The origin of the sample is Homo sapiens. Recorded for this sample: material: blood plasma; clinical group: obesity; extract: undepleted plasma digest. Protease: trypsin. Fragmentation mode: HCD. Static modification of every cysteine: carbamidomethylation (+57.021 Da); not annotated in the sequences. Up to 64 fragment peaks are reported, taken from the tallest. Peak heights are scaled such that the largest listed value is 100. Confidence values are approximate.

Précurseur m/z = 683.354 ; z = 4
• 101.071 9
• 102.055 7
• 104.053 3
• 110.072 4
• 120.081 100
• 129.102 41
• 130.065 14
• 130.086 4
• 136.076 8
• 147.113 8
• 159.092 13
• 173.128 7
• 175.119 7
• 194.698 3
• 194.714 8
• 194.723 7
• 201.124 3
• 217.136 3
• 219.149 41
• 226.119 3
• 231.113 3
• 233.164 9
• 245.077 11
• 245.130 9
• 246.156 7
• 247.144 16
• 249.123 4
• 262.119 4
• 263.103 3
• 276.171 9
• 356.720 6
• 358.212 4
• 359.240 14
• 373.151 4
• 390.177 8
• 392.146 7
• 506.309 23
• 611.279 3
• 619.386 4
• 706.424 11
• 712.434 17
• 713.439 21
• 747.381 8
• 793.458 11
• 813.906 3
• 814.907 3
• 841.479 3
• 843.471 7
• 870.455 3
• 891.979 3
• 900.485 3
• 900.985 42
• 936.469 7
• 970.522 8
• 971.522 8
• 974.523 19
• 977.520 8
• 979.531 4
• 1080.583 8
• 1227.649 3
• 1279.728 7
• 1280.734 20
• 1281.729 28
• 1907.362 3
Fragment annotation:
mz,ion
175.119,y1 +R
246.156,y2 +A
359.240,y3 +L
506.309,y4 +F
619.386,y5 +L
706.424,y6 +S
793.458,y7 +S
979.531,y8 +W
1080.583,y9 +T
1227.649,y10 +F
813.906,y13++ +FDH
870.455,y14++ +I
262.119,b2 +FN
390.177,b3 +Q
747.381,b6 +PFI
373.151,b3-NH3
358.212,int(PFI)
101.071,imm(Q)
104.053,imm(M)
110.072,imm(H)
120.081,imm(F)
159.092,imm(W)
Best candidate: FNQPFIIMIFDHFTWSSLFLAR (99%)
PTMs: none
Chemical formula: C134H188N30O30S
Monoisotopic mass: 2729.3828 Da
Intensity explained: 36%
Protein: Corticosteroid-binding globulin (SERPINA6, P08185)
Position in protein: 379-400
Taxon: Homo sapiens
Order taken from the database: F1-N2, P4-I6, I7-M8, F10-H12